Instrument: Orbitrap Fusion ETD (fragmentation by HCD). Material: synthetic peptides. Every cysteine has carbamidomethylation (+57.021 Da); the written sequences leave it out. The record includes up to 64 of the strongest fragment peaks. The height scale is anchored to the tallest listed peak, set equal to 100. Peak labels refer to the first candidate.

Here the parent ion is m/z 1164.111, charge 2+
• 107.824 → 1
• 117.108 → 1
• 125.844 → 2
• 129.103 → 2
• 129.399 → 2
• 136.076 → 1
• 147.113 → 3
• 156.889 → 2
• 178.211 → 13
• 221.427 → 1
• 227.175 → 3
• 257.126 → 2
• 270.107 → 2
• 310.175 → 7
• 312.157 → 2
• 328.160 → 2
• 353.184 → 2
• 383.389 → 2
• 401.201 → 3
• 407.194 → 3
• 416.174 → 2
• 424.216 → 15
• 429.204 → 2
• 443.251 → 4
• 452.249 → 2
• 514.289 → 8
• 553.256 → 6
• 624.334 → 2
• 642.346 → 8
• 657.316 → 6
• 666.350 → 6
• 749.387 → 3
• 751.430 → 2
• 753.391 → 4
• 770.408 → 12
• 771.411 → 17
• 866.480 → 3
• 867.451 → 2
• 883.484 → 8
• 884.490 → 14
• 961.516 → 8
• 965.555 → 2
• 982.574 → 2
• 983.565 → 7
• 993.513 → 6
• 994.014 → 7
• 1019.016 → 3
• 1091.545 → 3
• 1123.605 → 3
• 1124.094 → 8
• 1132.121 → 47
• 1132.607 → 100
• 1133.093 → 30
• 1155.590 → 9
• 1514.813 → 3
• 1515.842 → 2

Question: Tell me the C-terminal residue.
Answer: Lysine (K)

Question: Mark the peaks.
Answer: y1 = 147.113 | y2 = 310.175 | y3 = 424.216 | y4 = 553.256 | y5 = 666.350 | y16^2 = 993.513 | b2 = 227.175 | b4 = 443.251 | b5 = 514.289 | b6 = 642.346 | b7 = 770.408 | b8 = 883.484 | b9 = 982.574 | b13 = 1514.813 | y1-18 = 129.103 | y3-17 = 407.194 | y6-64 = 749.387 | y16-64^2 = 961.516 | b6-18 = 624.334 | b7-17 = 753.391 | b8-17 = 866.480 | prec-64^2 = 1132.121 | prec-17^2 = 1155.590 | internal AQQ = 328.160 | internal LDTA = 401.201 | internal DTAQ = 416.174 | internal TAQQ = 429.204 | Y immonium = 136.076 | y16^2 13C = 994.014 | prec-64^2 13C = 1132.607 | prec-64^2 13C2 = 1133.093 | b13 13C = 1515.842

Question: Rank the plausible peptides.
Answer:
* LLDTAQQIVYRNVM(+15.99)LENYK (high, 99%)

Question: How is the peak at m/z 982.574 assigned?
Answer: The peak at m/z 982.574 is b9: the first 9 residues (LLDTAQQIV), charge 1+.